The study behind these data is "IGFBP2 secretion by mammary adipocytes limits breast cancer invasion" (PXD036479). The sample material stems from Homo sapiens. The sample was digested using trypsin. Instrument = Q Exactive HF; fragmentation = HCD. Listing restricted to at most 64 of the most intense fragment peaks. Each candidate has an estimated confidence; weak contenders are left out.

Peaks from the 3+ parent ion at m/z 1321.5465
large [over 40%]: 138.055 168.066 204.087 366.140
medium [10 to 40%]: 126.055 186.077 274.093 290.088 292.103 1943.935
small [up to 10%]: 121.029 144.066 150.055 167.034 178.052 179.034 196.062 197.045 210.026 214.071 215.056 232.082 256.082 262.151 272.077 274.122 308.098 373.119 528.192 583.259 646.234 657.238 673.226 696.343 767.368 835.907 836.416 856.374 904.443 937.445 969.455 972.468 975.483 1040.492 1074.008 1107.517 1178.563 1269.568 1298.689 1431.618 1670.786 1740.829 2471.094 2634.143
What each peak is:
y2 +SR 262.15
b2 +LC(+57.02) 274.12
b5 +PDC(+57.02) 646.23
b7 +PL 856.37
b8 +L 969.46
b9 +A 1040.49
HexNAc fragment 138.06
HexNAc fragment 144.07
HexNAc-2H2O 168.07
HexNAc-H2O 186.08
HexNAc 204.09
NeuAc-H2O 274.09
NeuGc-H2O 290.09
NeuAc 292.10
NeuGc 308.10
HexHexNAc 366.14
Hex2HexNAc 528.19
HexHexNAcNeuAc 657.24
Y1²⁺ 972.47
Y2²⁺ 1074.01
Y0 1740.83
Y1 1943.94
Y4 2471.09
int. C(+57.02)PD 373.12
int. PDC(+57.02)PL 583.26
int. PDC(+57.02)PLL 696.34
Rank 1: LC(+57.02)PDC(+57.02)PLLAPLN(+2220.77)DSR with an M+1 precursor
Estimated confidence: probable
PTMs: carbamidomethylation on C2, carbamidomethylation on C5 and an N-glycan of composition HexNAc4Hex5NeuAc1NeuGc1 on N12; Formula: C157H257N27O86S2; Calculated mass: 3960.6008 Da; Explained intensity: 85%; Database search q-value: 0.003; Protein: Alpha-2-HS-glycoprotein (AHSG, P12763); Taxon: Bos taurus; Residues the ladder does not order: L1-C2, P3-C5, P6-L7, P10-D13, S14-R15